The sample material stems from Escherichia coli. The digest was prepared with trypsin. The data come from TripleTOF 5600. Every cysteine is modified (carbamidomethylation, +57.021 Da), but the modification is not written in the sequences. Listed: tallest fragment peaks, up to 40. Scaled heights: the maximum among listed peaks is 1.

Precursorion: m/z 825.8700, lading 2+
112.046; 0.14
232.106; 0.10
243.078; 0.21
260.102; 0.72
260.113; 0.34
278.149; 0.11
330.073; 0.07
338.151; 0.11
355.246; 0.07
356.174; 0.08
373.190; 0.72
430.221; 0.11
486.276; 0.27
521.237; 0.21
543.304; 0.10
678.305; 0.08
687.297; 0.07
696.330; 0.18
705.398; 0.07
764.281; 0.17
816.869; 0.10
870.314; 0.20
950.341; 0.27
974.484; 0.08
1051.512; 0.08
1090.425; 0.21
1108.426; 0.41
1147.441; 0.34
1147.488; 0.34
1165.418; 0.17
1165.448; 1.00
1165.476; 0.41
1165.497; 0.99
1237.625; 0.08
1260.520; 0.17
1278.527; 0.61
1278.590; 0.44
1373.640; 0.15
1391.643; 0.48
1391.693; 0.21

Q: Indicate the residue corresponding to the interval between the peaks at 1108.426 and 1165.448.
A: A residue mass of 57.021, that of glycine (G), matches the observed gap of 57.022.

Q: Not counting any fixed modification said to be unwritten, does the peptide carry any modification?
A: Yes, specifically phosphorylation on Y9.

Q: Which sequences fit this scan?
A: MQLIGGTWY[Phospho]GGEMK
Probability correct: 99%

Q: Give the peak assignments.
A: 243.078 -> b2-NH3+, 260.102 -> b2+, 278.149 -> y2+, 373.190 -> b3+, 486.276 -> b4+, 521.237 -> y5+, 543.304 -> b5+, 687.297 -> y12-H2O++, 764.281 -> y6+, 950.341 -> y7+, 1090.425 -> y9-H2O+, 1108.426 -> y9+, 1147.441 -> y10-H2O+, 1165.448 -> y10+, 1260.520 -> y11-H2O+, 1278.527 -> y11+

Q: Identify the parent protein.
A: Phosphoenolpyruvate carboxykinase (ATP) (pckA, Q8X733), residues 199 to 212.

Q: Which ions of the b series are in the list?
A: b2, b3, b4 and b5.

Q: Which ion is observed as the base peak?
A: The signal at m/z 1165.448 corresponds to y10+, namely the last 10 residues (GGTWYGGEMK), charge 1+.